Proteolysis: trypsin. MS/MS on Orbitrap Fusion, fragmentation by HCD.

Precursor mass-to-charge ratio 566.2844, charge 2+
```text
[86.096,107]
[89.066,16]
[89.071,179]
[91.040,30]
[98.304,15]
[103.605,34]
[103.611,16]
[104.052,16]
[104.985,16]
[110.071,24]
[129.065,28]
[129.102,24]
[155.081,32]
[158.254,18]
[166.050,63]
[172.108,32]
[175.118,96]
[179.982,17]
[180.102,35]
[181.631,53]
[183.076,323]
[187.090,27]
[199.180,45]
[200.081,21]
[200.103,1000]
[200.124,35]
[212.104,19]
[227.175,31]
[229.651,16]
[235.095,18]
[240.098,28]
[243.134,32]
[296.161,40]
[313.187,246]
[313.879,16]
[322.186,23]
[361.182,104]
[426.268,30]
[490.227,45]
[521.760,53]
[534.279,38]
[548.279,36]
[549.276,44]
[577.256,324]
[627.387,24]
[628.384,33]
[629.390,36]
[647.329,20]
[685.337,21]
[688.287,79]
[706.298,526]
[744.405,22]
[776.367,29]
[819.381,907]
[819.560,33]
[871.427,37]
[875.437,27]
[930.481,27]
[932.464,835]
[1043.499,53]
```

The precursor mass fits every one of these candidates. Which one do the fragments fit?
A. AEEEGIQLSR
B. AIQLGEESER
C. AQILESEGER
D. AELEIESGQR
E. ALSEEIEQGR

Chosen: C (AQILESEGER). Count of matched b and y ions: 1 for A, 5 for B, 10 for C, 2 for D and 1 for E.

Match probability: 99%
Fragment matches: imm. L/I = 86.096; a2 = 172.108; y1 = 175.118; b2-NH3 = 183.076; IL-CO internal = 199.180; b2 = 200.103; IL internal = 227.175; LE internal = 243.134; b3-NH3 = 296.161; b3 = 313.187; y3 = 361.182; b4 = 426.268; y4 = 490.227; y9-H2O^2 = 521.760; y5 = 577.256; y6-H2O = 688.287; y6 = 706.298; y7 = 819.381; y8 = 932.464; y9-NH3 = 1043.499